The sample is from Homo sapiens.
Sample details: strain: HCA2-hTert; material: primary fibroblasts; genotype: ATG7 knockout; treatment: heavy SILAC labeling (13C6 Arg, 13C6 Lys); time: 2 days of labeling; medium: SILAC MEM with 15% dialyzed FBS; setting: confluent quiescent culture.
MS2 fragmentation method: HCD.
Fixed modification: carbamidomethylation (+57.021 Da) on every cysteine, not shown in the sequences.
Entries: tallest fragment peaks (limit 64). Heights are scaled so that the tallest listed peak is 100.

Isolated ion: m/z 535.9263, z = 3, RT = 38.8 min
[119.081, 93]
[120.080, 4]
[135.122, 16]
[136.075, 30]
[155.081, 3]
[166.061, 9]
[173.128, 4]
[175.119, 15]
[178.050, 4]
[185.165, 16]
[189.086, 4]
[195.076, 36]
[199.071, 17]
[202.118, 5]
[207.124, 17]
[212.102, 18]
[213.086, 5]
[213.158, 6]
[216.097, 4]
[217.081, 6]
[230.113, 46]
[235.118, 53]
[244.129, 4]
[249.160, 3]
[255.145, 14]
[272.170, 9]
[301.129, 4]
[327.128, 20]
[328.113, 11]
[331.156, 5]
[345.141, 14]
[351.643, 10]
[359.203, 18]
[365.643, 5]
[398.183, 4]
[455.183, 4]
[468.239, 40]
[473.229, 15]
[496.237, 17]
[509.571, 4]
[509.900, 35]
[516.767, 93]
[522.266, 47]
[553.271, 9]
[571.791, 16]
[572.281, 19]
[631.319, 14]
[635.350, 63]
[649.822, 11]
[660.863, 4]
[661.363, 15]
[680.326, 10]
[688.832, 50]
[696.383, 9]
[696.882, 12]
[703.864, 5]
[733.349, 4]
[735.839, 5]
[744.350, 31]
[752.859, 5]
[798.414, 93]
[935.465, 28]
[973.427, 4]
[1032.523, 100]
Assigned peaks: 175.119 (y_1 +R) | 272.170 (y_2 +P) | 359.203 (y_3 +S) | 522.266 (y_4 +Y) | 635.350 (y_5 +I) | 798.414 (y_6 +Y) | 935.465 (y_7 +H) | 468.239 (y_7²⁺) | 1032.523 (y_8 +P) | 516.767 (y_8²⁺) | 631.319 (y_10²⁺ +TQ) | 688.832 (y_11²⁺ +D) | 752.859 (y_12²⁺ +Q) | 230.113 (b_2 +TQ) | 345.141 (b_3 +D) | 255.145 (y_2-NH3) | 571.791 (y_9-H2O²⁺) | 572.281 (y_9-NH3²⁺) | 744.350 (y_12-NH3²⁺) | 212.102 (b_2-H2O) | 213.086 (b_2-NH3) | 327.128 (b_3-H2O) | 328.113 (b_3-NH3) | 202.118 (a_2) | 189.086 (int DT-CO) | 199.071 (int DT-H2O) | 207.124 (int PH-CO) | 217.081 (int DT) | 235.118 (int PH) | 301.129 (int HY) | 398.183 (int PHY) | 136.075 (immonium Y)
Interpretation: TQDTQPHYIYSPR (high, 99%)
Calculated monoisotopic mass: 1604.7583 Da
Intensity explained: 71%
Taxon: Homo sapiens
Observed mass: 1604.757 Da